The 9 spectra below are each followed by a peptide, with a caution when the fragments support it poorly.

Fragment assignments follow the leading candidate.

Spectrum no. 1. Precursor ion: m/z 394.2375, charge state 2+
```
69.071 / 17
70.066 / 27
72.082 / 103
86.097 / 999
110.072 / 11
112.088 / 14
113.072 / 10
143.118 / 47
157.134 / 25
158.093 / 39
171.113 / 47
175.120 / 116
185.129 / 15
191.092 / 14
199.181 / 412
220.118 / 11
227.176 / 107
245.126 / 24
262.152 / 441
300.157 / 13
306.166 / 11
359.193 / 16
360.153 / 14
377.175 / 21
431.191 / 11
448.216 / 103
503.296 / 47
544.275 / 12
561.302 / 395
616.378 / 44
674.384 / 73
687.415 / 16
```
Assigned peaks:
175.120 → y1
262.152 → y2
377.175 → y3
448.216 → y4
561.302 → y5
674.384 → y6
227.176 → b2
158.093 → y1-NH3
245.126 → y2-NH3
360.153 → y3-NH3
431.191 → y4-NH3
544.275 → y5-NH3
199.181 → a2
157.134 → internal IA-CO
185.129 → internal IA
300.157 → internal IAD
86.097 → imm(L/I)
112.088 → imm(R-NH3)
Peptide matches:
1) IIIADSR (fairly high, 95%)
PTMs: none | Elemental formula: C34H62N10O11 | Calculated mass: 786.4600 Da | Backbone bonds with an ion: 6 of 6 | Observed mass: 786.460 Da

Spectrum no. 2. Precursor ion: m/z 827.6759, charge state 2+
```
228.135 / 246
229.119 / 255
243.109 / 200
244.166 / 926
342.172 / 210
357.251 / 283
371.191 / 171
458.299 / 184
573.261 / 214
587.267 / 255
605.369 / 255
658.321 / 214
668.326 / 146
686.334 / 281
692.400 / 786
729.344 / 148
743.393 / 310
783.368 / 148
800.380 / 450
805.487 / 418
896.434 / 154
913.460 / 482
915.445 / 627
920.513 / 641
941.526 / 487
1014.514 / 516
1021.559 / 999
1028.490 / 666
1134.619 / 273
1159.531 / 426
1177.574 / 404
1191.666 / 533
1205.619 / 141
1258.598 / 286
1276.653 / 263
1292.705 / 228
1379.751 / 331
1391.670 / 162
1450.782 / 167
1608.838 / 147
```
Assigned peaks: -
Peptide matches: no confident match
Observed mass: 1653.337 Da

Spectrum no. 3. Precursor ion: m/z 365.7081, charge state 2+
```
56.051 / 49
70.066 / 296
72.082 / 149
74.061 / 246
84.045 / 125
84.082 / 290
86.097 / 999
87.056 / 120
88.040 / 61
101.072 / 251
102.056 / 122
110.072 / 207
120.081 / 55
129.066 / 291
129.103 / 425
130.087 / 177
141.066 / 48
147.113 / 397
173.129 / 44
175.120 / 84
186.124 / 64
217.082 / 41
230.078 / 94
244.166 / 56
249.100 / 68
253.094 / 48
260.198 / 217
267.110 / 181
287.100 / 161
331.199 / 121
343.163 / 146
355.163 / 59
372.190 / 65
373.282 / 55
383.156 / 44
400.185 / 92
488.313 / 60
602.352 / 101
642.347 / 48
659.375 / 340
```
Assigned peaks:
147.113 → y1
260.198 → y2
373.282 → y3
488.313 → y4
602.352 → y5
659.375 → y6
129.066 → b2
129.103 → y1-H2O
130.087 → y1-NH3
642.347 → y6-NH3
101.072 → a2
230.078 → internal ND
287.100 → internal GND
343.163 → internal NDL
400.185 → internal GNDL
84.082 → imm(K-NH3)
86.097 → imm(L/I)
87.056 → imm(N)
88.040 → imm(D)
Peptide matches:
1) AGNDLLK (high, 98%)
PTMs: none | Elemental formula: C31H55N9O11 | Calculated mass: 729.4021 Da | Backbone bonds with an ion: 6 of 6 | Observed mass: 729.402 Da

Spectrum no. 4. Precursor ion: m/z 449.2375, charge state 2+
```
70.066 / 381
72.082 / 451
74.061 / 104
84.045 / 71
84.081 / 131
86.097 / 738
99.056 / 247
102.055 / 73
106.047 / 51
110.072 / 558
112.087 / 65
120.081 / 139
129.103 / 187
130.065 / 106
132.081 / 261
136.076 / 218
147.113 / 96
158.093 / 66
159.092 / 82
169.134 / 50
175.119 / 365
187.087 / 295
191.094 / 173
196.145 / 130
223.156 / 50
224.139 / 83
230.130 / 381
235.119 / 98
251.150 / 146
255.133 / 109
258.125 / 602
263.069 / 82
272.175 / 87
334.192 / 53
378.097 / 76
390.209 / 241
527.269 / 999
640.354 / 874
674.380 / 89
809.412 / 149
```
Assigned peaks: -
Peptide matches: no confident match
Observed mass: 896.460 Da

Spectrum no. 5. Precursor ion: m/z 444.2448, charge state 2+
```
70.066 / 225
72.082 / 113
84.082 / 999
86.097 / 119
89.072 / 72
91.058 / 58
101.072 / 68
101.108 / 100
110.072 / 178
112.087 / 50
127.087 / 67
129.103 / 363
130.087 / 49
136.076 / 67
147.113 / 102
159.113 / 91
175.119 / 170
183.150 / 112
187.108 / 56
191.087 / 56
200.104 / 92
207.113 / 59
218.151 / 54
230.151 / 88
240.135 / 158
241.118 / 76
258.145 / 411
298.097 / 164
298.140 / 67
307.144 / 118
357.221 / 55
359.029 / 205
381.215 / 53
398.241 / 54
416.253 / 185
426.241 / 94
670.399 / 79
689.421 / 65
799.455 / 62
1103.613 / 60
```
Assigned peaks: -
Peptide matches: no confident match
Observed mass: 886.475 Da

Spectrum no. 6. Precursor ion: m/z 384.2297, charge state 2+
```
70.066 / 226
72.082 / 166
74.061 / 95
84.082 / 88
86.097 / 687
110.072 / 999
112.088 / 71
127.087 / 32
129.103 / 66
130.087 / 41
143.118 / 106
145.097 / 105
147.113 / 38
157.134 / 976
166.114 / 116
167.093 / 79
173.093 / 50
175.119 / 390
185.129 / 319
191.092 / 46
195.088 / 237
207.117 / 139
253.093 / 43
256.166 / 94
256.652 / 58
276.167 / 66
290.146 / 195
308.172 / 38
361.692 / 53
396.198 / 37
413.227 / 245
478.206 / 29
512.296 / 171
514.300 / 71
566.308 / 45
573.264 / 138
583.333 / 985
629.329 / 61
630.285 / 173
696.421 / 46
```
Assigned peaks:
175.119 → y1
276.167 → y2
413.227 → y3
512.296 → y4
256.652 → y4²⁺
583.333 → y5
696.421 → y6
185.129 → b2
256.166 → b3
396.198 → y3-NH3
566.308 → y5-NH3
157.134 → a2
308.172 → internal AVH
72.082 → imm(V)
74.061 → imm(T)
86.097 → imm(L/I)
110.072 → imm(H)
112.088 → imm(R-NH3)
Peptide matches:
1) AIAVHTR (fairly high, 95%)
PTMs: none | Elemental formula: C33H58N12O9 | Calculated mass: 766.4450 Da | Backbone bonds with an ion: 6 of 6 | Observed mass: 766.445 Da

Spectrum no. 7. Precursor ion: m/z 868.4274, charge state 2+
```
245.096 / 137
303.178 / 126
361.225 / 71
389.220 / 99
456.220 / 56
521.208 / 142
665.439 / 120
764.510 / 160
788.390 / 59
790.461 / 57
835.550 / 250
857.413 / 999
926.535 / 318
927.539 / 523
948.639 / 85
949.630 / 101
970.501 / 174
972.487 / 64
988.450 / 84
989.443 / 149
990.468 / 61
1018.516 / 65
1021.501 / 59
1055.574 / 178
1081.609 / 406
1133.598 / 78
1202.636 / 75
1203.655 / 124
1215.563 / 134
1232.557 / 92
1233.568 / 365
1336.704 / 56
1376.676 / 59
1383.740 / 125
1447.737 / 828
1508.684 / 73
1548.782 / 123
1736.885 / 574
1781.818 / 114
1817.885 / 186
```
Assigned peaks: -
Peptide matches: none found
Observed mass: 1734.840 Da

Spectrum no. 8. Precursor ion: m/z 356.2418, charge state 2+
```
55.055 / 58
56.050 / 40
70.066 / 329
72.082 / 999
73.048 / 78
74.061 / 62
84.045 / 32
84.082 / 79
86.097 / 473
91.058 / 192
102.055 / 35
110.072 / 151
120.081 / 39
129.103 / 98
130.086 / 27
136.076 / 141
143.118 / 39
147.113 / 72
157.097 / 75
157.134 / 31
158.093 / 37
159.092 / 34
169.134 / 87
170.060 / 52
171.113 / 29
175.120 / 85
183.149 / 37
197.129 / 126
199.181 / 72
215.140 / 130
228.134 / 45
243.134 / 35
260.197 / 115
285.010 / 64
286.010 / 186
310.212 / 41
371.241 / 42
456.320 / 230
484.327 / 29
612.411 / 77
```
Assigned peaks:
147.113 → y1
260.197 → y2
456.320 → y4
612.411 → y6
157.097 → b2
130.086 → y1-NH3
129.103 → a2
169.134 → internal VP-CO
197.129 → internal VP
310.212 → internal PVL
70.066 → imm(P)
72.082 → imm(V)
84.082 → imm(K-NH3)
86.097 → imm(L/I)
Peptide matches:
1) VGVPVLK (medium, 75%)
2) anything else (very low, 25%)
Observed mass: 710.469 Da

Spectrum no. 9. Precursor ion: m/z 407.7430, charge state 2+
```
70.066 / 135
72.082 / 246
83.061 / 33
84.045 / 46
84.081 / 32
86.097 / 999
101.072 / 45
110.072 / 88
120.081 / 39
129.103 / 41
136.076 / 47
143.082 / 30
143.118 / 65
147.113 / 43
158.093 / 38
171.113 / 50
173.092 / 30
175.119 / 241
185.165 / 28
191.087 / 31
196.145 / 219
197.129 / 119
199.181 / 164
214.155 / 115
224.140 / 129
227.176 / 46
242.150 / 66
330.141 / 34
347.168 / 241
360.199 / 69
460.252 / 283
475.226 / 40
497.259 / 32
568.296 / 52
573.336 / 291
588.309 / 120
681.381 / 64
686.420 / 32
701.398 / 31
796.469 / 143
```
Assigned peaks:
175.119 → y1
347.168 → y3
460.252 → y4
573.336 → y5
686.420 → y6
242.150 → b2
158.093 → y1-NH3
330.141 → y3-NH3
224.140 → b2-H2O
101.072 → a1
214.155 → a2
143.118 → internal IG-CO
171.113 → internal IG
199.181 → internal LI-CO
227.176 → internal LI
84.045 → imm(Q-NH3)
86.097 → imm(L/I)
Peptide matches:
1) QLIIGDR (fairly high, 90%)
PTMs: none | Elemental formula: C35H63N11O11 | Calculated mass: 813.4709 Da | Backbone bonds with an ion: 5 of 6 | Observed mass: 813.471 Da

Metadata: Sample from Streptomyces rimosus subsp. rimosus. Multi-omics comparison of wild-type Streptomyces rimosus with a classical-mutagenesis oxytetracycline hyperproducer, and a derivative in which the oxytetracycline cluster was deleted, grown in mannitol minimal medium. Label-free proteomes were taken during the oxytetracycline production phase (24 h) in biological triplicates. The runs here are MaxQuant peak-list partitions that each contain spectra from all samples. Enzyme: trypsin. Spectra from Q Exactive HF. Fragment peaks have been charge-reduced to 1+ wherever their charge could be determined.